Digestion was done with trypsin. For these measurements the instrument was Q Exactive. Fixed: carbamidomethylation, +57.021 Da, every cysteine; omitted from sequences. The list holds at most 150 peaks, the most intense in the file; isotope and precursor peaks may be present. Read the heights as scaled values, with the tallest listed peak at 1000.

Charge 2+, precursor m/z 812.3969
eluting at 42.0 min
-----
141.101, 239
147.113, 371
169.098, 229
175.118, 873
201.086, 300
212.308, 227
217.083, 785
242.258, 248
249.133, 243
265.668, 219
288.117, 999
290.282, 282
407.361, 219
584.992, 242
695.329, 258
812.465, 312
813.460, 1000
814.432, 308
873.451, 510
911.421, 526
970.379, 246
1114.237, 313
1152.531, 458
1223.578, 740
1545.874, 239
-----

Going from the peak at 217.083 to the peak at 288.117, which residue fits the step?
The peaks are 71.034 apart, matching alanine (A) with residue mass 71.037.

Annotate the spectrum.
175.118  y1
201.086  internal-EA
217.083  b2
288.117  b3
695.329  y5
911.421  y7
1152.531  y9
1223.578  y10

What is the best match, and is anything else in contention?
SEAIAIQSEEVYER - 99%

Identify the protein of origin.
Cyclopropane mycolic acid synthase MmaA2 (mmaA2, Q79FX6), residues 248 to 261.

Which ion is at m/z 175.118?
m/z 175.118 is due to y1, that is, the last residue (R), charge 1+.

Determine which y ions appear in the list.
y1, y5, y7, y9 and y10.